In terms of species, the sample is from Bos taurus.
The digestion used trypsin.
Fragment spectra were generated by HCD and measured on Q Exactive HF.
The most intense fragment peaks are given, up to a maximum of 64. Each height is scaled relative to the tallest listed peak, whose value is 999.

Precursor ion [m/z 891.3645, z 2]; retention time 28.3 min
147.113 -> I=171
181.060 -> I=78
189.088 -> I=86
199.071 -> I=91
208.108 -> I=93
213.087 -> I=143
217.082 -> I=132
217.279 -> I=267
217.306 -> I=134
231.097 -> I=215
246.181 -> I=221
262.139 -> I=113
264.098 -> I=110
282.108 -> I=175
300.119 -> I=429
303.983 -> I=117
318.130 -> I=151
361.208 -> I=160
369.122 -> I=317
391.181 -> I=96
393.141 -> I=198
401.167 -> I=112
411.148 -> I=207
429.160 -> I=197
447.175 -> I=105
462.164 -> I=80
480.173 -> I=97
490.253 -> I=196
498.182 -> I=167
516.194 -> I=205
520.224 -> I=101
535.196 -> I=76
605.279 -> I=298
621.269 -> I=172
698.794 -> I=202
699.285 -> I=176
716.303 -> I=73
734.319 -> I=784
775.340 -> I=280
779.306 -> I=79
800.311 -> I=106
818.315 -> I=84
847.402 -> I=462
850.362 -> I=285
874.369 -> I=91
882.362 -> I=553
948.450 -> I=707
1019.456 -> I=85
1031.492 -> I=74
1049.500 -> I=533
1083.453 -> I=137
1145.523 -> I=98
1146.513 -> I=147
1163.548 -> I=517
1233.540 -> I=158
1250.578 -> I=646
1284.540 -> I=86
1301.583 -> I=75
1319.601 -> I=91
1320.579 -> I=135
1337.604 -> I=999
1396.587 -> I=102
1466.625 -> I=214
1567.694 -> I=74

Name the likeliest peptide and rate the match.
  QPC(cam)PSESDM(ox)ITEEDK - 0.99

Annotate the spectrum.
147.113 y1, 208.108 b2-H2O, 262.139 y2, 369.122 b3-NH3, 391.181 y3, 520.224 y4, 621.269 y5, 698.794 y12++, 699.285 b6, 818.315 y14-H2O++, 882.362 precursor-H2O++, 1019.456 y9-CH4SO, 1083.453 y9, 1396.587 y12

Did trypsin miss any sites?
No missed cleavages.